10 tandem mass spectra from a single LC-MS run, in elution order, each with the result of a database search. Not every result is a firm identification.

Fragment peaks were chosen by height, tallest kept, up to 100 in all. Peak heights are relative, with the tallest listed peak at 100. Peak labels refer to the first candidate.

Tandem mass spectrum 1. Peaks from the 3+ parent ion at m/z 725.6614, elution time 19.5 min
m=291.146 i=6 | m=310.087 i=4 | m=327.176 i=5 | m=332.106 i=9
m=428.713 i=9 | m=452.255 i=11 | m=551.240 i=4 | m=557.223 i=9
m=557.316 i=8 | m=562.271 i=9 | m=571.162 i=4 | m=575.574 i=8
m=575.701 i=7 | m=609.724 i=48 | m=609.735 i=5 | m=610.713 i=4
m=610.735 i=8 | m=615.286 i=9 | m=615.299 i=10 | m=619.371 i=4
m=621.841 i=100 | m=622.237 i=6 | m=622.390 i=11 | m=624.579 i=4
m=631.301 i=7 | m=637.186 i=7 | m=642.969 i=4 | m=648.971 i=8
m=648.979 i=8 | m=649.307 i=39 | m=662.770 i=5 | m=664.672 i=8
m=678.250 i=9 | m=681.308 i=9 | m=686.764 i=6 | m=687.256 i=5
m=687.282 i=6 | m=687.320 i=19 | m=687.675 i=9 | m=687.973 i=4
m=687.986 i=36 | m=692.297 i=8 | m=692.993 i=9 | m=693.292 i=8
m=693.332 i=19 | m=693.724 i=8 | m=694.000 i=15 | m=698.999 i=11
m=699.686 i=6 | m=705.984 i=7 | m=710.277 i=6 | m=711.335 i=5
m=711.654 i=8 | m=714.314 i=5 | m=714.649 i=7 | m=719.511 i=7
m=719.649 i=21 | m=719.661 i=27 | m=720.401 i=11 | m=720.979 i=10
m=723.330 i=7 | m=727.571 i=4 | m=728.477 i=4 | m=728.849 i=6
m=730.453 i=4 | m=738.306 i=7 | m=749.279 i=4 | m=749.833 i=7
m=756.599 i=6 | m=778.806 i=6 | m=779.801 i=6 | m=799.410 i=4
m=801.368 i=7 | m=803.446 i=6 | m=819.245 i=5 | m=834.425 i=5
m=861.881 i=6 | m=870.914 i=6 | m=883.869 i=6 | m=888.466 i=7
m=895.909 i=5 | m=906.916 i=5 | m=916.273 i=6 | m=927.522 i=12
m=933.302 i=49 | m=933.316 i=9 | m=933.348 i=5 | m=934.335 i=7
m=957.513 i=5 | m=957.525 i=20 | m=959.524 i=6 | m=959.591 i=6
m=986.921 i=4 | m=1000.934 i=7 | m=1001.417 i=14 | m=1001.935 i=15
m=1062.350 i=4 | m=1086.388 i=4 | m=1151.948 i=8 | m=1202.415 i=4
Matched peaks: 619.371 = y5 | 803.446 = y7 | 957.525 = y9 | 557.316 = y10²⁺ | 621.841 = y11²⁺ | 648.979 = y16³⁺ | 687.320 = y17³⁺ | 332.106 = b3 | 933.302 = b7 | 1062.350 = b8 | 609.724 = b9²⁺ | 686.764 = b11²⁺ | 778.806 = b13²⁺ | 883.869 = b15²⁺ | 1000.934 = b17²⁺ | 557.223 = b5-H2O | 916.273 = b7-NH3 | 678.250 = b11-NH3²⁺ | 692.993 = prec-H3PO4³⁺ | 719.661 = prec-H2O³⁺ | 693.332 = prec-H3PO4³⁺ isotope
First choice: DDTSRY[+79.9663]DERPGPSPLPHR
Certainty: 85%
Molecular formula: C88H136N29O34P; Matched intensity: 38%; Order not shown by the fragments: S4-D7, P10-G11, P12-S13, P14-L15, P16-H17

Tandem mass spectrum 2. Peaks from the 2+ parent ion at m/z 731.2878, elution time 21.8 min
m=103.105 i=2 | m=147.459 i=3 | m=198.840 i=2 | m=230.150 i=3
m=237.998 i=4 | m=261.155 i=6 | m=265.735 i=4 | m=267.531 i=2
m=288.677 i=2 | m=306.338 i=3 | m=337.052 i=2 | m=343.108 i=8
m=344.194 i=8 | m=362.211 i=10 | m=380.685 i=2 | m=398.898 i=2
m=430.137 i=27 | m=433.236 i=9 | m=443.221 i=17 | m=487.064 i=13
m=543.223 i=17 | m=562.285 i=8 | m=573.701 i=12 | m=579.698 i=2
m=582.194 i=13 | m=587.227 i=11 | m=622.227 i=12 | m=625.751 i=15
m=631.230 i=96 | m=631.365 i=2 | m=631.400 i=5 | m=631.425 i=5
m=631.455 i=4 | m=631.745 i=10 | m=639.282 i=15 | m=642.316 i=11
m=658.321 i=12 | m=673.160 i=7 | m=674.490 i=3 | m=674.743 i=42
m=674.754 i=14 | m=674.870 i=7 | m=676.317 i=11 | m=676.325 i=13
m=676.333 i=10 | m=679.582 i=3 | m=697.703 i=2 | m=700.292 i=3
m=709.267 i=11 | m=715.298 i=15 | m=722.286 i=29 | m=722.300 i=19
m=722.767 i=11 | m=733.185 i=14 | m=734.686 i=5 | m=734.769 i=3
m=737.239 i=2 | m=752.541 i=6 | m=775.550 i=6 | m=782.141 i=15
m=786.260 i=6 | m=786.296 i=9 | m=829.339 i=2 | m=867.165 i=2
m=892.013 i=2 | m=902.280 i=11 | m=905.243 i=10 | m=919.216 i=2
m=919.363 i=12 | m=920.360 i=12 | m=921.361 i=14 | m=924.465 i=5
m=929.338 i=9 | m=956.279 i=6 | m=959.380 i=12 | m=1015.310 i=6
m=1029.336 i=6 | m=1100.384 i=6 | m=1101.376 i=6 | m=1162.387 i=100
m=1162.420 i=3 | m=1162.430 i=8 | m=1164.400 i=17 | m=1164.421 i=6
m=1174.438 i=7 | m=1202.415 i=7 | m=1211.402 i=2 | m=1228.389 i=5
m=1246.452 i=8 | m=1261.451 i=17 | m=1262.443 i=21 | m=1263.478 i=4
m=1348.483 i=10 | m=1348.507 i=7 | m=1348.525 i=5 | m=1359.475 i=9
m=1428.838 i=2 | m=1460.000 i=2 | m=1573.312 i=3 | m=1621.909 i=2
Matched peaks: 261.155 = y3 | 433.236 = y5 | 562.285 = y6 | 676.325 = y7 | 919.363 = y8 | 1162.387 = y9 | 1261.451 = y10 | 631.230 = y10²⁺ | 1348.483 = y11 | 674.743 = y11²⁺ | 543.223 = b4 | 786.260 = b5 | 1029.336 = b7 | 1100.384 = b8 | 344.194 = y4-H2O | 658.321 = y7-H2O | 622.227 = y10-H2O²⁺ | 722.286 = prec-H2O²⁺ | 722.767 = prec-NH3²⁺ | 430.137 = int(SVY[+79.9663]) | 487.064 = int(Y[+79.9663]Y[+79.9663]) | 920.360 = y8 isotope | 921.361 = y8 2nd isotope
First choice: ISVY[+79.9663]Y[+79.9663]NEATGGK
Certainty: 99%
Molecular formula: C58H90N14O26P2; Matched intensity: 48%; Order not shown by the fragments: G10-K12

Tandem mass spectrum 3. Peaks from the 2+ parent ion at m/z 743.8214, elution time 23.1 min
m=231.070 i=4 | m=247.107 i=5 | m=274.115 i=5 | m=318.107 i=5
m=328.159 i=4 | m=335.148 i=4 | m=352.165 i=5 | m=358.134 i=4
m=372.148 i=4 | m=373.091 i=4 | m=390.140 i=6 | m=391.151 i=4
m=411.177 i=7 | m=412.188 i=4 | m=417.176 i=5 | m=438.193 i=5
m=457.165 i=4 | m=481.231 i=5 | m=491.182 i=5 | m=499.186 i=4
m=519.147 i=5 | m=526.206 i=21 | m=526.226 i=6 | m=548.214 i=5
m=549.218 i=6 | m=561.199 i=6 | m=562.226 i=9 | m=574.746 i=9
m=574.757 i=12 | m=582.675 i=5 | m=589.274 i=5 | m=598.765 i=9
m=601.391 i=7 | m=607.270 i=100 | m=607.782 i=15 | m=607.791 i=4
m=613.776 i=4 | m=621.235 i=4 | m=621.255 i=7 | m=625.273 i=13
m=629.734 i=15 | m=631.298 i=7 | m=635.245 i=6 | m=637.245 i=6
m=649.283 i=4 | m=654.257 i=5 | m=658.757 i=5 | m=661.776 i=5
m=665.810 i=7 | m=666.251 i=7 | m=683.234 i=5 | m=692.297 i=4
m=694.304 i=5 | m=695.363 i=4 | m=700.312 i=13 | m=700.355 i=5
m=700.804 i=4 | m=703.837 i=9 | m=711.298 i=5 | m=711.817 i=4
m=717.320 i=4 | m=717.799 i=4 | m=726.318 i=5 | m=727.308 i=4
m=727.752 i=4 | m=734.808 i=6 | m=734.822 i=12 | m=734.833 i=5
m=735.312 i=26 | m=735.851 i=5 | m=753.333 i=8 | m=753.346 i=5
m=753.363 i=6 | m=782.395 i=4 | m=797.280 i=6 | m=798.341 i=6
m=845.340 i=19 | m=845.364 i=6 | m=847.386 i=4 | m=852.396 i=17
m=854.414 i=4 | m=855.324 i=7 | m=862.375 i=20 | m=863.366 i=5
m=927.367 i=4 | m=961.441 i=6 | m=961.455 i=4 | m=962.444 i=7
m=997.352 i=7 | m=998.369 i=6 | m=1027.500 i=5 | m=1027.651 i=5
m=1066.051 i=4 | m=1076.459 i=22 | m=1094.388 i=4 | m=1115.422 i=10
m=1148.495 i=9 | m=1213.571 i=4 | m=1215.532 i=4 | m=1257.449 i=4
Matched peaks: 390.140 = y2 | 548.214 = y4 | 635.245 = y5 | 862.375 = y7 | 961.441 = y8 | 481.231 = y8²⁺ | 1076.459 = y9 | 607.270 = y10²⁺ | 700.312 = y11²⁺ | 274.115 = b2 | 411.177 = b3 | 526.206 = b4 | 625.273 = b5 | 753.333 = b6 | 852.396 = b7 | 845.340 = y7-NH3 | 661.776 = b11-H2O²⁺ | 734.822 = prec-H2O²⁺ | 735.312 = prec-NH3²⁺ | 352.165 = int(HDV) | 962.444 = y8 isotope
First choice: SWHDVQVSSAY[+79.9663]K
Certainty: 99%
Molecular formula: C63H92N17O23P; Matched intensity: 43%; Order not shown by the fragments: S9-A10, Y11-K12

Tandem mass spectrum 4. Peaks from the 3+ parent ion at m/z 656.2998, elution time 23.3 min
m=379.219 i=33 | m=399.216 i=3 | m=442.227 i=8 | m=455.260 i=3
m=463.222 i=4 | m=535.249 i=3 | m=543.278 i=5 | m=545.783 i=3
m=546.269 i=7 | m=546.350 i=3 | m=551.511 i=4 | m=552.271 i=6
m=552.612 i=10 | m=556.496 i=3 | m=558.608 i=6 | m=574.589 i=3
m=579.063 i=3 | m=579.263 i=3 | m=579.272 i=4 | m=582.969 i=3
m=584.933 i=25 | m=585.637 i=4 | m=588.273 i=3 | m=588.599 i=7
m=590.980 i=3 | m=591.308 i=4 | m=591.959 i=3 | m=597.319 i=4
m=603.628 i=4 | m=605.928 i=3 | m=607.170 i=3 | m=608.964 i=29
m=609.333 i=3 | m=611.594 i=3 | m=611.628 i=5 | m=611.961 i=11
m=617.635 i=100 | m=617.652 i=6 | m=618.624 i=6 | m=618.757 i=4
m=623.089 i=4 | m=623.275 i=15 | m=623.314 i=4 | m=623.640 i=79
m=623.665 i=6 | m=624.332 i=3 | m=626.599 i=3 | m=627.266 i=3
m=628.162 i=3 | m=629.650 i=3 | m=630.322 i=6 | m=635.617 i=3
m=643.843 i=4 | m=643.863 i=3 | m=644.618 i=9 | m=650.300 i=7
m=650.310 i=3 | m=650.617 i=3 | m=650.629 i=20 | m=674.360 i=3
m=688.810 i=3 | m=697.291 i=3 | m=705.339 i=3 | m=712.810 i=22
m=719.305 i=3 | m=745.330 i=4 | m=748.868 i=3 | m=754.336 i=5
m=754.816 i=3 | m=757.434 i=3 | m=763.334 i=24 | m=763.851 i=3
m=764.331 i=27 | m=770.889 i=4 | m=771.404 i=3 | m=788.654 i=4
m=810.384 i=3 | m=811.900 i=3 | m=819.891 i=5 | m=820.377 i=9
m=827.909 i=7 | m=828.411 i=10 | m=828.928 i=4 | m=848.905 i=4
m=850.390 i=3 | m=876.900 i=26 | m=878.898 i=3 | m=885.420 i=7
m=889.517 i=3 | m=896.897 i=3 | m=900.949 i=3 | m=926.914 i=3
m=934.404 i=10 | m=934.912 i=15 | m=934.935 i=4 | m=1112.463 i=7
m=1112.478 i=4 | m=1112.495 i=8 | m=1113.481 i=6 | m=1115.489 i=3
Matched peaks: 757.434 = y6 | 379.219 = y6²⁺ | 712.810 = y10²⁺ | 763.334 = y11²⁺ | 876.900 = y13²⁺ | 584.933 = y13³⁺ | 934.404 = y14²⁺ | 623.275 = y14³⁺ | 442.227 = b4 | 543.278 = b5 | 896.897 = b14²⁺ | 754.336 = y11-H2O²⁺ | 754.816 = y11-NH3²⁺ | 770.889 = y12-H3PO4²⁺ | 827.909 = y13-H3PO4²⁺ | 885.420 = y14-H3PO4²⁺ | 1112.478 = b9-H3PO4 | 623.640 = prec-H3PO4³⁺ | 650.300 = prec-H2O³⁺ | 650.617 = prec-NH3³⁺ | 828.411 = y13-H3PO4²⁺ isotope | 934.912 = y14²⁺ isotope
First choice: VDNLTY[+79.9663]RTS[+79.9663]PDTLRR
Certainty: 75%
Next best: VDNLTYRT[+79.9663]S[+79.9663]PDTLRR (prob. 10%); VDNLTY[+79.9663]RT[+79.9663]SPDTLRR (prob. 5%)
The peaks do not settle the modification site.

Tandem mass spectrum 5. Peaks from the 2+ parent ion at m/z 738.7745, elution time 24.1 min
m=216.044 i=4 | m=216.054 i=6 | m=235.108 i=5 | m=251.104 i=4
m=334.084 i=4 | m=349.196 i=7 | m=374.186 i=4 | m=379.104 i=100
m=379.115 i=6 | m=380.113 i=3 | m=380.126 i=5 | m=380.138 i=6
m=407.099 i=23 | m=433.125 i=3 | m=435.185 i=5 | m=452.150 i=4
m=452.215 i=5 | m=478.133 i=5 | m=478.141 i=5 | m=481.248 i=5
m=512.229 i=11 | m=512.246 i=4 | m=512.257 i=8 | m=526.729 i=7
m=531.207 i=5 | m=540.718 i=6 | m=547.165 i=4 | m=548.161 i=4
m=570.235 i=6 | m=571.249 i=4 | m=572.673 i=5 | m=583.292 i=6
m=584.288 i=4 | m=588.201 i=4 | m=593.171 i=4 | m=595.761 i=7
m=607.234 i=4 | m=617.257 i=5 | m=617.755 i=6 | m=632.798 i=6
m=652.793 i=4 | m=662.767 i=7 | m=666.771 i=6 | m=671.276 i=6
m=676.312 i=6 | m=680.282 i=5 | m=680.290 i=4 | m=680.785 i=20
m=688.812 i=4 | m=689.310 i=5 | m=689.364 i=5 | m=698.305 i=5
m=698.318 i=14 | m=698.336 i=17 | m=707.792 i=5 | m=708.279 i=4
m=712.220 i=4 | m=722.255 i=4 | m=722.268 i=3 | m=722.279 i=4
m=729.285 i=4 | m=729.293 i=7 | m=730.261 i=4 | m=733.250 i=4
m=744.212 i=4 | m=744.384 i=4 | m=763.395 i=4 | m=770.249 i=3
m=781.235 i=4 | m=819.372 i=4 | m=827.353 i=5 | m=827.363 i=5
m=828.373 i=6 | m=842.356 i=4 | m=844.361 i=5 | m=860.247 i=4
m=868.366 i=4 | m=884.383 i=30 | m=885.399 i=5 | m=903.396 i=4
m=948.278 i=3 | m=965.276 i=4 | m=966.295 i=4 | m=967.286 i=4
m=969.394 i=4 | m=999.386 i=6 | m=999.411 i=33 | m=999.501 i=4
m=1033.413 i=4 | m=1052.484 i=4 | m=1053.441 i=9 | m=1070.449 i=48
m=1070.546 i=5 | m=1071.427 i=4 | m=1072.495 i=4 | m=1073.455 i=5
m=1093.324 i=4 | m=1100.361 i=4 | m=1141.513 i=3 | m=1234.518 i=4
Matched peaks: 349.196 = y3 | 512.257 = y4 | 583.292 = y5 | 698.318 = y6 | 827.363 = y7 | 884.383 = y8 | 999.411 = y9 | 1070.449 = y10 | 407.099 = b2 | 478.141 = b3 | 593.171 = b4 | 965.276 = b8 | 526.729 = y10-H2O²⁺ | 379.104 = a2 | 730.261 = prec-NH3²⁺ | 235.108 = int(AY) | 216.044 = Y(ph) immonium
First choice: YY[+79.9663]ADGEDAYAMK
Certainty: 65%
Next best: Y[+79.9663]YADGEDAYAMK (prob. 35%)
The peaks do not settle the modification site.

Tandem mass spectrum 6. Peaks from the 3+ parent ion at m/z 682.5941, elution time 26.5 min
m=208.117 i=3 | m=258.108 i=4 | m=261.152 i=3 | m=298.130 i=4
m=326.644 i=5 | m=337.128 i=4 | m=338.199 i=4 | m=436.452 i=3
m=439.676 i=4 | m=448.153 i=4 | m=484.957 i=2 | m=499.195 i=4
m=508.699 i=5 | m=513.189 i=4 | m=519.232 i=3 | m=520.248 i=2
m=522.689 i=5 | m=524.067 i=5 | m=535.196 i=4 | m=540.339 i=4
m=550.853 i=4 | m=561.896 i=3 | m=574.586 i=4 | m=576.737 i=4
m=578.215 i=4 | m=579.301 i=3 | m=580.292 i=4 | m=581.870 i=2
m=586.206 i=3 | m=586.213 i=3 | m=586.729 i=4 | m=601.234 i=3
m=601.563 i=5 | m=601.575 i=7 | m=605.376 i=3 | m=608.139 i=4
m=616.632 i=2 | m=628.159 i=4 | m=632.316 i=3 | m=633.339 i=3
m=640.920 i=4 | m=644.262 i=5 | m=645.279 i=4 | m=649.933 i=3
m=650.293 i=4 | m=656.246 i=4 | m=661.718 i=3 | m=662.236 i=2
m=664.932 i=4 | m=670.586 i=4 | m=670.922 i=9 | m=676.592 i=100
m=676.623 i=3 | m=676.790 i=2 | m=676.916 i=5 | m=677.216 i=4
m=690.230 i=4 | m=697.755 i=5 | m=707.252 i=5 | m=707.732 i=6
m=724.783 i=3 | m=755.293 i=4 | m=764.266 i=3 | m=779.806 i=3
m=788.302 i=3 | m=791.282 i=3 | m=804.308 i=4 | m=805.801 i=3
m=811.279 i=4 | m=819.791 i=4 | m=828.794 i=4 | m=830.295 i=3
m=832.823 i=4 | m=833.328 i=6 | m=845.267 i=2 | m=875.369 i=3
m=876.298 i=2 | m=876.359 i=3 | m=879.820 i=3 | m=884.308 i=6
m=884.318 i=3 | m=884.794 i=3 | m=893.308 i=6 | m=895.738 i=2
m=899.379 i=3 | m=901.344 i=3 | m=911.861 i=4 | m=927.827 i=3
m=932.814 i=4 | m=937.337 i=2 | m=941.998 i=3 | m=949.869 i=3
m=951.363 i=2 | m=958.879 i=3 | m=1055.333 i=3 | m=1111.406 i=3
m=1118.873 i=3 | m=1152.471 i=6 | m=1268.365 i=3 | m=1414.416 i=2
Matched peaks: 261.152 = y2 | 519.232 = y4 | 632.316 = y5 | 875.369 = y6 | 697.755 = y9²⁺ | 804.308 = y11²⁺ | 832.823 = y12²⁺ | 901.344 = y13²⁺ | 601.234 = y13³⁺ | 958.879 = y14²⁺ | 298.130 = b5²⁺ | 326.644 = b6²⁺ | 448.153 = b7²⁺ | 586.213 = b9²⁺ | 1414.416 = b10 | 707.732 = b10²⁺ | 764.266 = b11²⁺ | 828.794 = b12²⁺ | 893.308 = b13²⁺ | 949.869 = y14-H2O²⁺ | 513.189 = b8-NH3²⁺ | 819.791 = b12-H2O²⁺ | 884.308 = b13-H2O²⁺ | 884.794 = b13-NH3²⁺ | 649.933 = prec-H3PO4³⁺ | 676.592 = prec-H2O³⁺ | 676.916 = prec-NH3³⁺ | 601.563 = y13³⁺ isotope | 833.328 = y12²⁺ isotope
First choice: EDHGRGY[+79.9663]FEY[+79.9663]IEENK
Certainty: 99%
Molecular formula: C83H118N22O35P2; Matched intensity: 45%; Order not shown by the fragments: F8-E9, N14-K15

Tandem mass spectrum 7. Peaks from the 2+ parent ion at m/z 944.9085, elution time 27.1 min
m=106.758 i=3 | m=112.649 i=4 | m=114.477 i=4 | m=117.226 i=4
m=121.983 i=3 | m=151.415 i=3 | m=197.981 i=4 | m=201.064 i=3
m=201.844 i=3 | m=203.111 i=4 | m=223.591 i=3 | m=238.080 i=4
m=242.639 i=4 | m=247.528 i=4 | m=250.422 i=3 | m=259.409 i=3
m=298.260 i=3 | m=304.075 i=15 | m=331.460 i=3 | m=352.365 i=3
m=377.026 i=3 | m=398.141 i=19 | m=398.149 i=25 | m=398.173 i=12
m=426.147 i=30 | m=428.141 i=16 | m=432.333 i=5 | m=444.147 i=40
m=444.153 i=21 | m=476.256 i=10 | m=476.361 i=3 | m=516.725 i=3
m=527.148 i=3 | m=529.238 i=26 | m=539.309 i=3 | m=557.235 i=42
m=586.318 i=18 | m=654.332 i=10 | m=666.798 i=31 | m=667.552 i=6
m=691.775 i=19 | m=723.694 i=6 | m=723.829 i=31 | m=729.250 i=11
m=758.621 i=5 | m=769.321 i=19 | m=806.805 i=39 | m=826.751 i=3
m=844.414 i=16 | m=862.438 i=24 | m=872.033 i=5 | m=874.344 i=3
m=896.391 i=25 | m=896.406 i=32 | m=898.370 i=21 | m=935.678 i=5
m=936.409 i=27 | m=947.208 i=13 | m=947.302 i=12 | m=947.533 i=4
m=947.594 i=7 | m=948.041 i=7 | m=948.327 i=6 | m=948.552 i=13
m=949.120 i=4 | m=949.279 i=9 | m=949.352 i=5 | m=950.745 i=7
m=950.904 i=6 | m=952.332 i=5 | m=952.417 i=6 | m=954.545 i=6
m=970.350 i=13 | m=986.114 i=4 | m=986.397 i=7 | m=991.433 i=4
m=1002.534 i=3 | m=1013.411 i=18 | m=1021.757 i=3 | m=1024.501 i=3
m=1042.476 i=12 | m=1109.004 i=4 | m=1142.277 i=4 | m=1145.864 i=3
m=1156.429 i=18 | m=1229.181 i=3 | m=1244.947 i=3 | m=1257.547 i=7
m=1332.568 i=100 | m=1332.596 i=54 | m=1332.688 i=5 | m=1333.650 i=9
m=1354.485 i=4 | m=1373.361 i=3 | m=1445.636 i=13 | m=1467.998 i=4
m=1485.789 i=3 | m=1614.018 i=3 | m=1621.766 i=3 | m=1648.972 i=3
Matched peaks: 1332.568 = y11 | 666.798 = y11²⁺ | 1445.636 = y12 | 444.153 = b3 | 557.235 = b4 | 769.321 = b6 | 898.370 = b7 | 1156.429 = b9 | 586.318 = y5-H2O | 844.414 = y7-H2O | 426.147 = b3-H2O | 529.238 = a4 | 936.409 = prec-NH3²⁺
First choice: Y[+79.9663]SLIPDEEEEKEEAK
Certainty: 90%
Molecular formula: C78H122N17O35P; Matched intensity: 34%; Order not shown by the fragments: Y1-L3, P5-D6, E10-K15

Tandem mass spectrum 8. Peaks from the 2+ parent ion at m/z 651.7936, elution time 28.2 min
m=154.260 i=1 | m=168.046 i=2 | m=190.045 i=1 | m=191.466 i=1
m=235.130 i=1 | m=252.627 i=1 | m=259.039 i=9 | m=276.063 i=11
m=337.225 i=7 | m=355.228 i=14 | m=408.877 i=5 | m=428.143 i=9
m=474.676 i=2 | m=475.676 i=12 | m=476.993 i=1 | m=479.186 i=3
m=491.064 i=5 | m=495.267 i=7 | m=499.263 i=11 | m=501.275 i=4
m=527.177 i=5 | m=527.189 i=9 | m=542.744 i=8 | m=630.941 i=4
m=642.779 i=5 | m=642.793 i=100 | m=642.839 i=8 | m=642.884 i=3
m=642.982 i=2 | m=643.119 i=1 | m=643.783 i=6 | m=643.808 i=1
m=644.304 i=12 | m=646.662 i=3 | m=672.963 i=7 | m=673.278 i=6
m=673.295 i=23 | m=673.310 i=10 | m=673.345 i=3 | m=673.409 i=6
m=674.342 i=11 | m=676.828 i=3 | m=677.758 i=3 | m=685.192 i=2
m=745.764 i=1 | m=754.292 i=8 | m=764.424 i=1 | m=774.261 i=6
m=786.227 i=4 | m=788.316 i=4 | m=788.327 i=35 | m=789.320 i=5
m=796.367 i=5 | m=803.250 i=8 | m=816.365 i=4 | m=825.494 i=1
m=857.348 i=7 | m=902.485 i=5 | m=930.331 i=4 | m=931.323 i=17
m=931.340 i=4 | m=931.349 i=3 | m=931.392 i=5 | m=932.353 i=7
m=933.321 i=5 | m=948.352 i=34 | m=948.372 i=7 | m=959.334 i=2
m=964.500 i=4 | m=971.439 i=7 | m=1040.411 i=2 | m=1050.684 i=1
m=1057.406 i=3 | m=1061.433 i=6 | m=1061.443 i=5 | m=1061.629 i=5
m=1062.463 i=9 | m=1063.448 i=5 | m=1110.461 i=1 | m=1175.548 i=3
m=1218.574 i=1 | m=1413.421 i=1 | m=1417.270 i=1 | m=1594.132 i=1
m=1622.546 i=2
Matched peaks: 673.295 = y5 | 788.327 = y6 | 948.352 = y7 | 474.676 = y7²⁺ | 1061.433 = y8 | 355.228 = b3 | 1057.406 = b8 | 930.331 = y7-H2O | 931.323 = y7-NH3 | 337.225 = b3-H2O | 796.367 = b7-H2O | 642.793 = prec-H2O²⁺ | 276.063 = int(C[+57.0215]D) | 527.189 = int(PSY[+79.9663]V) | 931.340 = y7-H2O isotope
First choice: QLIC[+57.0215]DPSY[+79.9663]VK
Certainty: 95%
Molecular formula: C54H88N13O20PS; Matched intensity: 46%; Order not shown by the fragments: Q1-L2, P6-Y8, V9-K10

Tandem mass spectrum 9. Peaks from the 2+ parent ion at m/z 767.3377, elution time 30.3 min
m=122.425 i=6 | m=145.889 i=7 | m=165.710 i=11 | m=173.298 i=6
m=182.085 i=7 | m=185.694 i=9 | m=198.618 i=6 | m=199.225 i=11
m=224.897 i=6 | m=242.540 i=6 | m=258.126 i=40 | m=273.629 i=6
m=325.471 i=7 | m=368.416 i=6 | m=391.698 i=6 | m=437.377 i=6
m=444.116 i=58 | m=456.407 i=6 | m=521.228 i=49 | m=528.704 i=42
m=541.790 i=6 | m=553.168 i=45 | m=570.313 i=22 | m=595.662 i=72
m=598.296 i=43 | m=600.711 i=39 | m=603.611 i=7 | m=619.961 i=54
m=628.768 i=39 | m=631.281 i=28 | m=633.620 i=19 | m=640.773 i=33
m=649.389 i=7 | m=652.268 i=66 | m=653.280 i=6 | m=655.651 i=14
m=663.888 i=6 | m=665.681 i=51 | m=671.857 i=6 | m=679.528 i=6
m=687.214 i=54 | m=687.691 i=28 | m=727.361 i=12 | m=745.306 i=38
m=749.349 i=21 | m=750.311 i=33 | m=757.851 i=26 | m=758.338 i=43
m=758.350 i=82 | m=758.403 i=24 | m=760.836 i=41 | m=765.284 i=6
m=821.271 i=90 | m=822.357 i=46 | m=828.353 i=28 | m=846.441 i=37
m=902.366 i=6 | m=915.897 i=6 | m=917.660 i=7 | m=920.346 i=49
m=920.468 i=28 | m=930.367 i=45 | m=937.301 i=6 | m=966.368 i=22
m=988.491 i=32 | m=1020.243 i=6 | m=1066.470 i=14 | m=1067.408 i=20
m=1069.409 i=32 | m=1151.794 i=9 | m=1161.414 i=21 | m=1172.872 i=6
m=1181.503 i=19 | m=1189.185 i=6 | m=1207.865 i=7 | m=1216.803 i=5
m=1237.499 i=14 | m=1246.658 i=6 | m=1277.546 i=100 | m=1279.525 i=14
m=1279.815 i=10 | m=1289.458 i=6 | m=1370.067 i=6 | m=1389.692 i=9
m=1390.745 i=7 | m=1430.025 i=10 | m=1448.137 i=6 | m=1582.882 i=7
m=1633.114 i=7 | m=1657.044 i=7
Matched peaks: 821.271 = y7 | 920.346 = y8 | 1067.408 = y9 | 1277.546 = y11 | 758.338 = prec-H2O²⁺
First choice: QQPLFVSGGDDY[+79.9663]K
Certainty: 90%
Molecular formula: C65H97N16O25P; Matched intensity: 15%; Order not shown by the fragments: P3-L4, S7-K13

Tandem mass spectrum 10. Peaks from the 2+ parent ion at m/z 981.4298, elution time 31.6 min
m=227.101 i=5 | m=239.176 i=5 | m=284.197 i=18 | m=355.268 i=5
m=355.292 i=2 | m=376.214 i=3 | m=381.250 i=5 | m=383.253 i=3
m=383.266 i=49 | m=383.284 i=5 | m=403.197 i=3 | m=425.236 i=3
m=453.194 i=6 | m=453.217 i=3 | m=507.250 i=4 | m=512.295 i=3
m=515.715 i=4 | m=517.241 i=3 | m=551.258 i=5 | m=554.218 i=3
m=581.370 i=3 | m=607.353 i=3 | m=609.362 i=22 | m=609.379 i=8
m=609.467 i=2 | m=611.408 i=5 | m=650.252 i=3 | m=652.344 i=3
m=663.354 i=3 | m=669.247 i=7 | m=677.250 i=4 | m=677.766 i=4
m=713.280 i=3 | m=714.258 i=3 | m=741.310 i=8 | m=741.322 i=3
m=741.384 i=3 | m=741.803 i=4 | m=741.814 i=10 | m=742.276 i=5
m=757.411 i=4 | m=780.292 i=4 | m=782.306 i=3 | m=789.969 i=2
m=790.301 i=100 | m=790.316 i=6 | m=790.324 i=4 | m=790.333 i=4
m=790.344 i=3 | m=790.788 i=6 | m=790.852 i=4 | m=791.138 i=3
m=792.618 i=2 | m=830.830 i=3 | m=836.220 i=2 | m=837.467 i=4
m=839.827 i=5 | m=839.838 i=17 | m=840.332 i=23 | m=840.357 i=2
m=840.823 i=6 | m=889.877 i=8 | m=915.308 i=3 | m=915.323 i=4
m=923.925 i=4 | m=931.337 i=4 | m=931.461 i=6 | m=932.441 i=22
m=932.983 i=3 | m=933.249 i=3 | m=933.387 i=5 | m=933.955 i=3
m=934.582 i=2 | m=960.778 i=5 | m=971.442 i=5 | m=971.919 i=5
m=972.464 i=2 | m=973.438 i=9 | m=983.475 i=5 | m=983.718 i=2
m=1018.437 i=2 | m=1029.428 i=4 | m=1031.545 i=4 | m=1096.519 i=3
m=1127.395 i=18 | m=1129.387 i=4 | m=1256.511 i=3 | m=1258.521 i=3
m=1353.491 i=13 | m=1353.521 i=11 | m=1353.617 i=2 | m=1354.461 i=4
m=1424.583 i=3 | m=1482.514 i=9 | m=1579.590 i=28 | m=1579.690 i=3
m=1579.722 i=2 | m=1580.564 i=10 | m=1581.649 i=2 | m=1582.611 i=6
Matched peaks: 915.323 = y7 | 1127.395 = y9 | 1353.491 = y11 | 677.250 = y11²⁺ | 1482.514 = y12 | 1579.590 = y13 | 790.301 = y13²⁺ | 839.838 = y14²⁺ | 284.197 = b3 | 383.266 = b4 | 609.362 = b6 | 1029.428 = y9-H3PO4 | 741.310 = y13-H3PO4²⁺ | 790.852 = y14-H3PO4²⁺ | 830.830 = y14-H2O²⁺ | 355.268 = a4 | 932.441 = prec-H3PO4²⁺ | 227.101 = int(PE) | 425.236 = int(VVPE)
First choice: ALVVPEPEPDSDS[+79.9663]NQER
Certainty: 55%
Next best: ALVVPEPEPDS[+79.9663]DSNQER (prob. 35%)
The peaks do not settle the modification site.

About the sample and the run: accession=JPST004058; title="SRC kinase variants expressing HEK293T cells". The sample originates from Homo sapiens. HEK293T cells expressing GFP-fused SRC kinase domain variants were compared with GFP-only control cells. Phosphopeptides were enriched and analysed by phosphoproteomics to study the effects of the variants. Lysate digested with EasyPep Mini kit; phosphopeptides enriched with High-Select TiO2 kit; LC-MS/MS. Recorded for this sample: strain: HEK293T; material: cell lysate; extract: TiO2 phosphopeptide enrichment. Enzyme used for proteolysis: trypsin.